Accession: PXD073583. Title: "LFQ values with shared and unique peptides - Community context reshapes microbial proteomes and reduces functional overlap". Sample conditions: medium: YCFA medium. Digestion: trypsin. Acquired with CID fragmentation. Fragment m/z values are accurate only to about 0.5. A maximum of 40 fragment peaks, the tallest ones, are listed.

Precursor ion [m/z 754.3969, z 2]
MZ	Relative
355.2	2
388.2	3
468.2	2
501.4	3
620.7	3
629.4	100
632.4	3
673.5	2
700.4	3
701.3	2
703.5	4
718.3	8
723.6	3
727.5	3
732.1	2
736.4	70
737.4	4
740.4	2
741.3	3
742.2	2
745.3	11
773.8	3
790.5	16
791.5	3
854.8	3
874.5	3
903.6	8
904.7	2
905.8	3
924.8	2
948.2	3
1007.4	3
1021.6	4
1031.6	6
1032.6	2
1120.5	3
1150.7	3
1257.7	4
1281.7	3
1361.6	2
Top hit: YSPEQISAMILQK
P(correct): 0.98
Mods: none
Formula: C67H110N16O21S
Matched intensity: 59%
Bonds covered: 9 of 12
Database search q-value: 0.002
Protein: Chaperone protein DnaK (dnaK, A0A1M5Z975)
Protein's organism: Butyrivibrio fibrisolvens
Precursor neutral mass: 1506.779 Da
Identified fragments:
388.2 y_3
501.4 y_4
629.4 y_11^2
632.4 y_5
700.4 b_6-18
703.5 y_6
718.3 b_6
745.3 parent-18^2
790.5 y_7
791.5 y_7 M+1
903.6 y_8
904.7 y_8 M+1
1007.4 b_9
1031.6 y_9
1032.6 y_9 M+1
1120.5 b_10
1257.7 y_11
1361.6 b_12